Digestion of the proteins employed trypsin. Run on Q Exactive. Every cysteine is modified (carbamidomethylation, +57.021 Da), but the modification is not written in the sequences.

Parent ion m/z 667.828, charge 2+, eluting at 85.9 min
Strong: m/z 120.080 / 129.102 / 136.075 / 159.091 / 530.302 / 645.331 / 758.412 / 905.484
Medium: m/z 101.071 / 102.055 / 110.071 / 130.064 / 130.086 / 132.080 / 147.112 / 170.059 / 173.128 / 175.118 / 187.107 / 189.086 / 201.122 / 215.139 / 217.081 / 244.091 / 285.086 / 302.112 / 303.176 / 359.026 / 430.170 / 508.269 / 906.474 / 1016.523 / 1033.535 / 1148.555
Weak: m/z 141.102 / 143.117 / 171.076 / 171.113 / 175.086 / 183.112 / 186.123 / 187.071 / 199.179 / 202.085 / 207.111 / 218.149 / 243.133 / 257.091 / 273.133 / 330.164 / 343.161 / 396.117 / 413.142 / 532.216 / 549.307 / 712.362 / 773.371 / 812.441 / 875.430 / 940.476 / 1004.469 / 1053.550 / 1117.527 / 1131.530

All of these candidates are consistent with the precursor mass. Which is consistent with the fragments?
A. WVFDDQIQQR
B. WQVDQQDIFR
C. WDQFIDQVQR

C. The number of matched b and y ions is 3 for A, 2 for B and 10 for C.

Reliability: near certain, 99%
Matched peaks:
101.071: Q immonium
120.080: F immonium
159.091: W immonium
175.118: y1
244.091: int DQ
302.112: b2
303.176: y2
343.161: int DQV
413.142: b3-NH3
430.170: b3
508.269: y8-H2O²⁺
530.302: y4
645.331: y5
758.412: y6
905.484: y7
1033.535: y8
1131.530: y9-NH3
1148.555: y9